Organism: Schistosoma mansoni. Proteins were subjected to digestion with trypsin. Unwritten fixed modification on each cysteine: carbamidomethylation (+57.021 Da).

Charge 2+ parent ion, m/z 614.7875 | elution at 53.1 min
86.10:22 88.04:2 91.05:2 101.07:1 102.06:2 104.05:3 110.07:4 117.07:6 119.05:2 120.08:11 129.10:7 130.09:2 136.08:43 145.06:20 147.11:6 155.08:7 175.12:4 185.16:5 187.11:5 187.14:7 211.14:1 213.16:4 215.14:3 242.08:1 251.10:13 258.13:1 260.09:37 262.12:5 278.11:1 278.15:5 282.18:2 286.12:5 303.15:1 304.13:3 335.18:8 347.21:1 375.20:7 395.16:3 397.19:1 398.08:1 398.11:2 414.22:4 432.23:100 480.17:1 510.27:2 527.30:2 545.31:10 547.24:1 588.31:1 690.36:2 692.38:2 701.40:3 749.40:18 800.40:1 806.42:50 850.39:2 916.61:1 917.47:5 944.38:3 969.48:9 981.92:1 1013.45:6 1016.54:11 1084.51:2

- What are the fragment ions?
  147.11: y1 +K, 278.15: y2 +M, 335.18: y3 +G, 432.23: y4 +P, 545.31: y5 +L, 692.38: y6 +F, 749.40: y7 +G, 806.42: y8 +G, 969.48: y9 +Y, 1084.51: y10 +D, 145.06: b2 +SG, 260.09: b3 +D, 480.17: b5 +YG, 129.10: y1-H2O, 130.09: y1-NH3, 414.22: y4-H2O, 242.08: b3-H2O, 117.07: a2, 155.08: int(PG), 211.14: int(LP), 262.12: int(GGF), 278.11: int(YGG), 286.12: int(PGM), 86.10: Imm-L/I, 88.04: Imm-D, 104.05: Imm-M, 120.08: Imm-F, 136.08: Imm-Y

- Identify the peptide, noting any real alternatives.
  SGDYGGFLPGMK
Estimated probability: 0.99